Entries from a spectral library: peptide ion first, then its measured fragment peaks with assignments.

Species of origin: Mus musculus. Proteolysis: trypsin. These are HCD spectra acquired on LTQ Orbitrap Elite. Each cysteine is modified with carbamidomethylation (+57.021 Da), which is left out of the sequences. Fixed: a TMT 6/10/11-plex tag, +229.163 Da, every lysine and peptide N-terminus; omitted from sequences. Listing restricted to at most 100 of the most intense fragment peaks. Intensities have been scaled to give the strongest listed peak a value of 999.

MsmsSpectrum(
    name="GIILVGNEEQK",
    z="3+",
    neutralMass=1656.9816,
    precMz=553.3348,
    x=np.array([101.071, 102.055, 110.071, 116.070, 120.080, 136.076, 156.113, 158.092, 169.133, 172.071, 173.149, 175.119, 178.217, 183.149, 188.159, 197.129, 226.081, 230.170, 241.081, 242.150, 245.181, 248.181, 271.176, 273.211, 279.133, 280.220, 287.192, 288.201, 304.689, 312.192, 315.738, 328.701, 329.239, 330.233, 343.253, 351.257, 358.228, 364.247, 367.229, 372.282, 376.276, 400.276, 429.306, 447.311, 455.299, 464.819, 478.810, 480.312, 485.363, 485.813, 486.304, 487.309, 499.326, 504.335, 512.821, 513.361, 521.240, 521.335, 528.300, 536.358, 545.823, 571.871, 592.298, 594.318, 595.319, 598.340, 598.448, 599.356, 601.406, 608.378, 609.370, 613.395, 615.365, 626.444, 633.377, 637.387, 641.382, 646.379, 684.435, 705.378, 725.505, 726.492, 738.433, 754.466, 762.420, 764.417, 782.529, 812.503, 818.466, 823.423, 867.539, 876.485, 884.539, 887.536, 896.573, 933.490, 948.549, 949.541, 950.528, 951.546]),
    height=np.array([16, 16, 50, 17, 33, 49, 20, 27, 45, 16, 16, 200, 115, 19, 19, 53, 15, 270, 15, 14, 20, 48, 39, 27, 23, 15, 25, 17, 19, 14, 25, 18, 16, 87, 14, 121, 38, 26, 36, 42, 209, 125, 16, 25, 15, 21, 97, 41, 30, 25, 27, 63, 33, 97, 14, 257, 17, 999, 35, 18, 29, 17, 23, 15, 23, 15, 27, 14, 26, 17, 51, 26, 21, 228, 57, 19, 115, 16, 51, 34, 46, 18, 18, 107, 34, 25, 33, 20, 34, 16, 26, 18, 146, 71, 15, 18, 41, 25, 15, 14]),
    ion=["immonium Q", "immonium E", "", "", "", "", "", "", "", "", "", "", "", "", "", "", "", "intact tag", "", "", "", "", "", "", "", "", "b1+", "", "", "", "", "", "", "", "", "", "", "", "", "a2+", "y1+", "b2+", "", "", "", "", "", "", "a3+", "", "", "y2-NH3+", "", "y2+", "", "b3+", "", "", "", "", "", "", "", "", "", "", "a4+", "", "", "", "", "", "y3-H2O+", "b4+", "y3+", "", "", "", "", "", "", "", "", "", "y4+", "", "b6+", "", "", "", "", "", "", "", "b7+", "y6+", "", "", "", ""]
)
P(correct): 0.99

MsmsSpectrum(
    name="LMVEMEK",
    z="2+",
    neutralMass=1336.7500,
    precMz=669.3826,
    x=np.array([156.122, 158.131, 173.150, 175.157, 178.209, 186.153, 188.160, 203.122, 219.149, 229.119, 229.164, 230.170, 231.117, 313.245, 315.260, 330.271, 342.266, 343.254, 360.159, 376.276, 446.299, 473.302, 474.295, 479.234, 487.314, 505.319, 545.368, 572.373, 573.364, 608.282, 636.360, 660.380, 674.412, 702.406, 708.353, 747.392, 765.402, 805.460, 833.447, 839.380, 864.470, 934.495, 962.488, 979.508, 980.501, 995.511, 1023.511, 1108.593, 1150.596, 1162.618, 1163.613, 1165.628, 1180.633]),
    height=np.array([10, 13, 39, 66, 50, 39, 76, 30, 11, 14, 20, 999, 20, 13, 265, 10, 15, 422, 41, 254, 72, 14, 402, 12, 19, 121, 67, 11, 177, 10, 202, 11, 57, 311, 12, 38, 180, 24, 89, 11, 135, 35, 89, 11, 51, 184, 12, 86, 10, 25, 32, 16, 277]),
    ion=["", "", "", "", "", "", "", "internal MV-CO", "", "internal VE", "", "intact tag", "internal MV", "", "a1+", "", "", "b1+", "internal MVE", "y1+", "a2+", "", "b2+", "", "", "y2+", "a3+", "", "b3+", "", "y3+", "p-H2O++", "a4+", "b4+", "", "y4-H2O+", "y4+", "", "b5+", "", "y5+", "a6+", "b6+", "", "", "y6+", "", "", "", "", "", "", ""]
)
P(correct): 0.99

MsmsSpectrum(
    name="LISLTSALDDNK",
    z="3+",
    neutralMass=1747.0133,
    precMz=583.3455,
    x=np.array([100.328, 101.071, 102.055, 110.071, 117.229, 120.081, 134.743, 136.075, 153.065, 156.411, 157.134, 159.078, 159.090, 167.980, 171.076, 178.204, 178.224, 183.149, 185.056, 201.123, 205.689, 229.118, 229.168, 230.170, 248.180, 252.605, 271.697, 280.974, 299.556, 301.243, 303.099, 313.243, 315.260, 319.727, 329.239, 330.273, 343.254, 370.249, 376.276, 377.232, 386.259, 404.760, 413.767, 420.281, 428.342, 433.298, 452.676, 456.338, 470.301, 473.293, 489.360, 490.317, 491.310, 499.346, 502.607, 505.309, 515.375, 525.360, 529.330, 543.371, 559.700, 574.336, 588.315, 589.395, 593.324, 605.347, 628.460, 638.447, 656.454, 660.432, 665.353, 675.373, 702.357, 703.357, 713.492, 715.450, 720.374, 739.496, 757.509, 763.418, 808.512, 826.523, 833.470, 844.535, 897.571, 898.550, 904.484, 915.570, 927.582, 938.807, 1001.339, 1056.309, 1060.672, 1297.061, 1491.221, 1546.750]),
    height=np.array([18, 20, 42, 45, 16, 251, 19, 76, 70, 38, 101, 25, 30, 26, 127, 282, 297, 32, 39, 70, 39, 65, 61, 999, 65, 34, 41, 40, 34, 53, 39, 84, 183, 63, 50, 48, 383, 88, 598, 50, 58, 121, 124, 65, 43, 63, 34, 331, 41, 76, 134, 645, 114, 46, 37, 38, 40, 364, 43, 886, 33, 62, 58, 152, 47, 399, 65, 105, 477, 131, 50, 51, 64, 80, 64, 51, 584, 216, 225, 45, 122, 500, 151, 252, 153, 47, 58, 123, 38, 36, 36, 44, 44, 34, 36, 44]),
    ion=["", "", "", "", "", "", "", "", "", "", "", "internal SA", "", "", "", "", "", "", "", "internal IS", "", "internal LD", "", "intact tag", "", "", "", "", "", "", "", "", "a1+", "", "", "", "b1+", "", "y1+", "", "", "", "", "", "a2+", "", "", "b2+", "", "y2-NH3+", "", "y2+", "", "", "", "", "a3+", "b3-H2O+", "", "b3+", "", "", "y3-NH3+", "", "", "y3+", "a4+", "b4-H2O+", "b4+", "", "", "", "y4-H2O+", "", "", "", "y4+", "b5-H2O+", "b5+", "", "", "b6-H2O+", "", "b6+", "b7-H2O+", "", "y6+", "b7+", "", "", "", "", "", "", "", ""]
)
P(correct): 0.99

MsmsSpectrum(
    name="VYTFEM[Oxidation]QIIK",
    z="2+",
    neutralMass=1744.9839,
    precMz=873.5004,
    x=np.array([101.071, 118.472, 120.081, 136.076, 173.149, 175.156, 178.210, 186.154, 188.160, 212.102, 221.129, 229.165, 230.170, 247.108, 248.180, 249.124, 264.164, 264.289, 273.212, 273.759, 277.121, 288.235, 289.041, 296.219, 296.731, 300.242, 301.243, 304.196, 324.117, 329.239, 332.238, 333.449, 341.149, 343.254, 376.276, 394.177, 408.260, 444.298, 446.087, 464.306, 473.335, 489.362, 492.304, 549.330, 565.359, 575.337, 593.349, 602.444, 691.439, 695.653, 712.420, 713.478, 719.431, 722.407, 730.507, 740.414, 741.281, 798.973, 813.547, 820.465, 837.429, 841.487, 869.455, 942.594, 952.506, 969.525, 1000.330, 1080.557, 1139.603, 1146.970, 1193.646, 1223.166, 1362.390, 1526.846, 1527.899, 1616.770, 1664.166, 1707.306]),
    height=np.array([13, 12, 50, 45, 50, 44, 212, 40, 51, 14, 37, 29, 999, 23, 53, 42, 24, 24, 38, 24, 26, 26, 21, 26, 23, 26, 346, 23, 36, 358, 24, 24, 34, 41, 321, 38, 21, 26, 24, 51, 31, 146, 197, 31, 29, 48, 214, 69, 26, 28, 101, 50, 32, 32, 33, 119, 30, 44, 62, 30, 24, 125, 183, 30, 96, 49, 26, 116, 25, 24, 40, 26, 33, 35, 25, 24, 26, 29]),
    ion=["immonium Q", "", "immonium F", "immonium Y", "", "", "", "", "", "", "internal TF-CO", "", "intact tag", "", "", "internal TF", "", "", "", "", "internal FE", "", "", "", "", "", "a1+", "", "", "b1+", "", "", "", "", "y1+", "", "", "", "", "a2+", "", "y2+", "b2+", "", "a3+", "b3-H2O+", "b3+", "y3+", "", "", "a4+", "y4-NH3+", "", "b4-H2O+", "y4+", "b4+", "", "", "", "", "", "", "b5+", "", "", "", "", "b7-CH4SO+", "", "", "b8-CH4SO+", "", "", "", "", "", "", ""]
)
P(correct): 0.99